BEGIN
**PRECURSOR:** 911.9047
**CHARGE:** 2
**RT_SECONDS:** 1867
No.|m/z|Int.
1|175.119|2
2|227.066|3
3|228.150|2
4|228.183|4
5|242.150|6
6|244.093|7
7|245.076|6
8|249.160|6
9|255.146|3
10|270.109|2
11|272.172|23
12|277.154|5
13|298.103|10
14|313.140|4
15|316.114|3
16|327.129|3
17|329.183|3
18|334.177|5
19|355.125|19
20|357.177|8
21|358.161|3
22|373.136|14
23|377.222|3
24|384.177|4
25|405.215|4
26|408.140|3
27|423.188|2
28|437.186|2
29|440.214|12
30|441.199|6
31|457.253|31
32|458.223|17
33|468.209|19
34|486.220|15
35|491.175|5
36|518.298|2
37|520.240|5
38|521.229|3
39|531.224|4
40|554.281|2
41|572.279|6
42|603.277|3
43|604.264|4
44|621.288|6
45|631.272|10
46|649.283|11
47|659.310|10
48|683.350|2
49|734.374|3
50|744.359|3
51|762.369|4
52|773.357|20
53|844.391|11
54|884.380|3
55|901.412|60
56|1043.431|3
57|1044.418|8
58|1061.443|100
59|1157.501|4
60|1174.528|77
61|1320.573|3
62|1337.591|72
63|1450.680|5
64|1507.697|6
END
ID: EDAGLYLC[Carbamidomethyl]GANSDGQPR
Reliability: likely
Runners-up: none
Measured neutral mass: 1821.795 Da
Fragment ions: 1061.443 = y10+, 1174.528 = y11+, 1337.591 = y12+, 901.412 = y9+, 457.253 = y4+, 272.172 = y2+, 773.357 = y7+, 355.125 = b4-H2O+, 468.209 = b5-H2O+, 458.223 = a5+, 486.220 = b5+, 373.136 = b4+, 649.283 = b6+, 844.391 = y8+, 659.310 = y6+, 631.272 = b6-H2O+, 298.103 = b3-H2O+, 357.177 = internal-DAGL, 1044.418 = y10-NH3+, 244.093 = internal-DAG, 1507.697 = y14+, 245.076 = b2+, 242.150 = internal-AGL, 621.288 = a6+, 249.160 = internal-LY-CO, 572.279 = y5+, 334.177 = internal-GLY, 1450.680 = y13+, 277.154 = internal-LY, 405.215 = internal-AGLY, 762.369 = b7+, 1157.501 = y11-NH3+, 531.224 = y10++, 316.114 = b3+, 1320.573 = y12-NH3+, 255.146 = y2-NH3+, 744.359 = b7-H2O+, 1043.431 = y10-H2O+, 884.380 = y9-NH3+, 227.066 = b2-H2O+, 734.374 = a7+, 175.119 = y1+, 437.186 = internal-YLC[Carbamidomethyl]

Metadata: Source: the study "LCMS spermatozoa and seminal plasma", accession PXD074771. The sample derives from Equus caballus. Conditions of this sample: material: seminal plasma. Digestion protease: trypsin. Tandem mass spectra were obtained on Q Exactive HF by means of HCD fragmentation.